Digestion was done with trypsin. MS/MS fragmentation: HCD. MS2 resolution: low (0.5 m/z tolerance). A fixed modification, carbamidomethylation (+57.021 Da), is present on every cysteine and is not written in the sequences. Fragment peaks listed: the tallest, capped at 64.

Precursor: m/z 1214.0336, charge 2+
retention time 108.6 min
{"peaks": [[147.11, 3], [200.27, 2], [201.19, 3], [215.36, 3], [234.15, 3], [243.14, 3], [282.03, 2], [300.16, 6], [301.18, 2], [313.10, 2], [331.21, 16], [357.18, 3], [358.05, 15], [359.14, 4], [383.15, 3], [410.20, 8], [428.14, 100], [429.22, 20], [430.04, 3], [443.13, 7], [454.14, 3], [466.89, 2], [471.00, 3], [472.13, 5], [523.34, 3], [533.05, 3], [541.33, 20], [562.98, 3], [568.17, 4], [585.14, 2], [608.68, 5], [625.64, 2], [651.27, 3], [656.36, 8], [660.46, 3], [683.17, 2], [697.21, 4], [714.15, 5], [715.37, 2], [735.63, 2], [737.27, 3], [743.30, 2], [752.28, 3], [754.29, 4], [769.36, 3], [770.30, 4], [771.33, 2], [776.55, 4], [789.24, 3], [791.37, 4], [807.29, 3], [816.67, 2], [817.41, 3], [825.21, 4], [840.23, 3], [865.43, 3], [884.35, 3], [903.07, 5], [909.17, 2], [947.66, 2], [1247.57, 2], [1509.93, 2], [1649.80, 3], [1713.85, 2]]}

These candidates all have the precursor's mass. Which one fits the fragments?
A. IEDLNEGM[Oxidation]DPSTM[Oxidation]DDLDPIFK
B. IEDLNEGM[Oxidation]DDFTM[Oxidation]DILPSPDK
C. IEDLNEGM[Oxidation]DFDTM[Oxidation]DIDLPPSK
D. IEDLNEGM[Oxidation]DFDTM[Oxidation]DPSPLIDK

IEDLNEGM[Oxidation]DFDTM[Oxidation]DIDLPPSK, option C. The matched b and y ions number 9 for A, 13 for B, 17 for C and 12 for D.

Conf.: 99%
Marked peaks:
147.11  y1+
234.15  y2+
243.14  b2+
313.10  y3-H2O+
331.21  y3+
358.05  b3+
359.14  b3+ isotope
410.20  y4-H2O+
428.14  y4+
429.22  y4+ isotope
523.34  y5-H2O+
541.33  y5+
568.17  b5-NH3+
585.14  b5+
656.36  y6+
697.21  b6-NH3+
743.30  a7+
754.29  b7-NH3+
769.36  y7+
771.33  b7+
884.35  y8+
1247.57  y11+
1713.85  y15+